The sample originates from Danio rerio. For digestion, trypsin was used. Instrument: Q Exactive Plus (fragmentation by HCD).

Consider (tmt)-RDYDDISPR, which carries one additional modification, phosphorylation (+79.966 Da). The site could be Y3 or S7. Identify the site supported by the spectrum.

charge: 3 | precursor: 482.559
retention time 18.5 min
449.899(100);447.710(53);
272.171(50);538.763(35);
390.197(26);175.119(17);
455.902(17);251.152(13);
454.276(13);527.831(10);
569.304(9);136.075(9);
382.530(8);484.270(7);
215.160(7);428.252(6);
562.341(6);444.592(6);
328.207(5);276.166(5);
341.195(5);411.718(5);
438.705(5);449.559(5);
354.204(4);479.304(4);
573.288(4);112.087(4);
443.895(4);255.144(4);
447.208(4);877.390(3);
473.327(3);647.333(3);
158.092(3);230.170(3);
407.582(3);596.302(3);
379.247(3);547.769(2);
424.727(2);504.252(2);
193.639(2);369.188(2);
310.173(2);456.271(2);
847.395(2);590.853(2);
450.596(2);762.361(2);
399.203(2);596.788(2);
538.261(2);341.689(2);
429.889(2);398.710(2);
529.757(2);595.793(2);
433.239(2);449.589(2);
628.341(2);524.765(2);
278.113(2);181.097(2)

It is S7, and not Y3, that fits b4^2+ at 390.197, b5^2+ at 447.710 and b6^2+ at 504.252. S7 is the modified position, so the peptide reads (tmt)-RDYDDIS(ph)PR.

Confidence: firm, 99%
Matched peaks:
ion	m/z
imm. R-NH3	112.087
imm. Y	136.075
y1-NH3	158.092
y1	175.119
b1^2+	193.639
intact tag	230.170
b2^2+	251.152
y2-NH3	255.144
y2	272.171
y3-H3PO4	341.195
b4^2+	390.197
b5-H2O^2+	438.705
b5^2+	447.710
precursor-H3PO4^3+	449.899
y4-H3PO4	454.276
b2-NH3	484.270
b6^2+	504.252
b7-H3PO4^2+	538.763
y5-H3PO4	569.304
b3-NH3	647.333
b4-NH3	762.361
y7-H3PO4	847.395
b5-NH3	877.390